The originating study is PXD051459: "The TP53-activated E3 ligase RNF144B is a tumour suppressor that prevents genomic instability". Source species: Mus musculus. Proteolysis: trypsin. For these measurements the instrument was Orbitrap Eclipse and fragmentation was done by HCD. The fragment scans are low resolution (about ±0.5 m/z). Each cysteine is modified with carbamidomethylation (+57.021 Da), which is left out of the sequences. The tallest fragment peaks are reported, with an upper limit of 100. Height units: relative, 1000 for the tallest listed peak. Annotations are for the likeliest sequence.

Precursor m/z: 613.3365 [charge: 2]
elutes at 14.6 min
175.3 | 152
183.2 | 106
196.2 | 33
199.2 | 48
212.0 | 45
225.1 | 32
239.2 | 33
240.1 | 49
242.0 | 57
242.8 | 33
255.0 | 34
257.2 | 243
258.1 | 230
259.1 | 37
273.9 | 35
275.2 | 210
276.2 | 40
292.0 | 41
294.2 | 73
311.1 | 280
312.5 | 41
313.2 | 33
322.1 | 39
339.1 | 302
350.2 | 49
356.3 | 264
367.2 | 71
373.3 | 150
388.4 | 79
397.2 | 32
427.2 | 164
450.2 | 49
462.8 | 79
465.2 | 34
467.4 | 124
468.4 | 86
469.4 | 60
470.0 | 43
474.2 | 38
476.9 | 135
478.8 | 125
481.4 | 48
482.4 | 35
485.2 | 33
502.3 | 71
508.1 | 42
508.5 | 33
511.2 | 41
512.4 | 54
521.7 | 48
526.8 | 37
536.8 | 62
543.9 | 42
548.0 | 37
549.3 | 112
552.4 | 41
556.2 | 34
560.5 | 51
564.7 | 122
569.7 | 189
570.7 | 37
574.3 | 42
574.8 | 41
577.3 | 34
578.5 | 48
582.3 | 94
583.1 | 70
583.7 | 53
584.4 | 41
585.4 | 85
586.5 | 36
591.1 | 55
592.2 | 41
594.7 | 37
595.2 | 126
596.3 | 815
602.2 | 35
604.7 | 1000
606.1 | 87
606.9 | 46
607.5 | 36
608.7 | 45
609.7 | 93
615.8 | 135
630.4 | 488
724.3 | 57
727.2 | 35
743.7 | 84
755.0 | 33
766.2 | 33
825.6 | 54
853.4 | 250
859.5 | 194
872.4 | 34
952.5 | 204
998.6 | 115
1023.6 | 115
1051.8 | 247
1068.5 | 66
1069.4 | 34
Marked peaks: 183.2 (a2); 257.2 (y2-NH3); 339.1 (a3); 350.2 (b3-NH3); 356.3 (y3-NH3); 367.2 (b3); 373.3 (y3); 427.2 (b7 2+); 476.9 (b8 2+); 481.4 (b4); 502.3 (y4); 596.3 (b5); 604.7 (p-H2O 2+); 630.4 (y5); 724.3 (b6); 853.4 (b7); 859.5 (y7); 952.5 (b8); 998.6 (y8-NH3); 1023.6 (a9)
Leading candidate: PLRNDQEVVR
Posterior probability: 99%
Mods: none
Calculated mass: 1224.6575 Da
Mass error: +0.8 ppm
Backbone bonds with an ion: 6 of 9
Protein: Nestin (Nes, Q6P5H2)
Position in protein: 1074-1083